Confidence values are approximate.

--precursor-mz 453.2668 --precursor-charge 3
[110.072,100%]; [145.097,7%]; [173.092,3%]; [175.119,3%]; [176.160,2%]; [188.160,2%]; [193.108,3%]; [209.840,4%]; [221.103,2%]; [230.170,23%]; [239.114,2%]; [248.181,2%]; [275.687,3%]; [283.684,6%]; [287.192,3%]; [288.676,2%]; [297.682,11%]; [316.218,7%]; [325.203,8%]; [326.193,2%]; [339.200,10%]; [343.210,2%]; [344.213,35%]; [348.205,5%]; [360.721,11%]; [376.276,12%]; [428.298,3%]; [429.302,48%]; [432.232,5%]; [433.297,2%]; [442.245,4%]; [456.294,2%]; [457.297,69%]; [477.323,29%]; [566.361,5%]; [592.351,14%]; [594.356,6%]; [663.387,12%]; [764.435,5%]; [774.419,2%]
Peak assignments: 110.072 is imm. H, 145.097 is internal-TA-CO, 173.092 is internal-TA, 221.103 is internal-HT-H2O, 230.170 is tag ion, 239.114 is internal-HT, 287.192 is b1, 288.676 is b4-H2O 2+, 297.682 is b4 2+, 316.218 is a2, 339.200 is b5-H2O 2+, 344.213 is b2, 348.205 is b5 2+, 376.276 is y1, 429.302 is a3, 432.232 is b7-H2O 2+, 442.245 is y6-H2O 2+, 457.297 is b3, 477.323 is y2, 566.361 is a4, 592.351 is y3, 594.356 is b4, 663.387 is y4, 764.435 is y5
Interpretation: [TMT6plex]-GGIHTADTK[TMT6plex] (prob. 0.99)
Modified residues: a TMT 6/10/11-plex tag on the N-terminus and a TMT 6/10/11-plex tag on K9
Elemental formula: C53[13C]8H102N14[15N]2O18
Theoretical neutral mass: 1356.7767 Da
Precursor mass error: +1.4 ppm
Explained intensity: 88%
Bonds covered: 8 of 8
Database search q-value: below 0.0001
Taxon: Homo sapiens
Order not shown by the fragments: none

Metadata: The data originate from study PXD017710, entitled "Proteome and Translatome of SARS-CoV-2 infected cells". Species: Homo sapiens. Experimental condition: run type: fraction series; material: cells; fraction: 4. Proteins were subjected to digestion with trypsin. Acquisition details: instrument Q Exactive HF, fragmentation HCD.